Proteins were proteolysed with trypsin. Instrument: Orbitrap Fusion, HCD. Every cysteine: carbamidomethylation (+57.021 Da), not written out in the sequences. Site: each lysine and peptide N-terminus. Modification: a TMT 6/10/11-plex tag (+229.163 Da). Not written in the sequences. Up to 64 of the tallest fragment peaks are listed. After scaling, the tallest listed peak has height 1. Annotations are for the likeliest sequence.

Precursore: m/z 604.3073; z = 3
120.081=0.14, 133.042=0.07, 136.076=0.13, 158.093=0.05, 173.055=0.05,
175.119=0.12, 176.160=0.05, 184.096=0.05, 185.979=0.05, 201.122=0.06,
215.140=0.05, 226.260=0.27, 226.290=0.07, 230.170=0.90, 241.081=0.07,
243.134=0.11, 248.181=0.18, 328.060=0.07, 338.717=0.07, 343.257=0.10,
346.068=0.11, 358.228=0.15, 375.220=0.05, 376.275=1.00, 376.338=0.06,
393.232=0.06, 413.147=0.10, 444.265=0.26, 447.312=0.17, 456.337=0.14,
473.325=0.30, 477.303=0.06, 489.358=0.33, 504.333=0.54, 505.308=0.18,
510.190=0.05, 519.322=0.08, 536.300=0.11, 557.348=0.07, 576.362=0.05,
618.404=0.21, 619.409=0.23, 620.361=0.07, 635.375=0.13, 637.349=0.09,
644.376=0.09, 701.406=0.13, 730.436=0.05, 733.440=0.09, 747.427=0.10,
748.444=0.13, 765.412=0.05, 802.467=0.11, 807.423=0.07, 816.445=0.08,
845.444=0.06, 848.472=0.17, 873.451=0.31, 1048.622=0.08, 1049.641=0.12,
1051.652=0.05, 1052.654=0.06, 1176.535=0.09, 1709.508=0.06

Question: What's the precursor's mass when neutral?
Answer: 1809.900 Da, which is the difference m/z − 1.00728 multiplied by 3.

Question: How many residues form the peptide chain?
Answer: The peptide is 14 residues long.

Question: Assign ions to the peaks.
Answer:
mz,ion
230.170,intact tag
376.275,y_1
444.265,b_2
447.312,y_2
504.333,y_3
557.348,b_3
635.375,y_4
644.376,b_4
701.406,b_5
807.423,y_6
873.451,b_7
1176.535,b_10

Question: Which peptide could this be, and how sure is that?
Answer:
#1 VDISGN(+0.98)GMGDMGAK (confidence 95%)

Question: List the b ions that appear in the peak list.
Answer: b2, b3, b4, b5, b7 and b10.

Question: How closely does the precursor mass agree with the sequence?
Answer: The mass error is -0.3 ppm, as the calculated m/z is 604.3075.

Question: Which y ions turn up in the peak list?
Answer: y1, y2, y3, y4 and y6.

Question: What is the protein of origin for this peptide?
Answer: F-actin-uncapping protein LRRC16A (CARMIL1, Q5VZK9), residues 576 to 589.